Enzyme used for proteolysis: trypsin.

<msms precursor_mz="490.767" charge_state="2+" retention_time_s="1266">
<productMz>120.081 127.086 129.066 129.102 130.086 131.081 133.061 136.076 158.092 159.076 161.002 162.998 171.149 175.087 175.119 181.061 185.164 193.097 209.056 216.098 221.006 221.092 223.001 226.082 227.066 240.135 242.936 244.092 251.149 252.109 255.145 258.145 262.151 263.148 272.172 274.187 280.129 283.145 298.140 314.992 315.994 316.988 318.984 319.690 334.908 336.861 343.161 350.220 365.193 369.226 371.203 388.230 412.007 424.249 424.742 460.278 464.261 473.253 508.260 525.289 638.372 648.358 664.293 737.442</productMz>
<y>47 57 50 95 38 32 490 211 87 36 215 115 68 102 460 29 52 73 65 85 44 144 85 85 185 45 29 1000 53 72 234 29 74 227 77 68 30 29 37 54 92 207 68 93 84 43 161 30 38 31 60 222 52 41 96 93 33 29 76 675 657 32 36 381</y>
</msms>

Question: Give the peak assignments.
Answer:
- 158.092: y1-NH3
- 175.119: y1
- 216.098: a2
- 226.082: b2-H2O
- 227.066: b2-NH3
- 244.092: b2
- 251.149: internal-IH
- 252.109: internal-HN
- 263.148: y4++
- 274.187: y2
- 319.690: y5++
- 343.161: b3
- 350.220: internal-VIH
- 365.193: internal-IHN
- 369.226: y6++
- 371.203: y3-NH3
- 388.230: y3
- 424.742: y7-NH3++
- 464.261: internal-VIHN
- 508.260: y4-NH3
- 525.289: y4
- 638.372: y5
- 737.442: y6

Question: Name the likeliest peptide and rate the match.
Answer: DQVIHNVR
Est. probability: 99%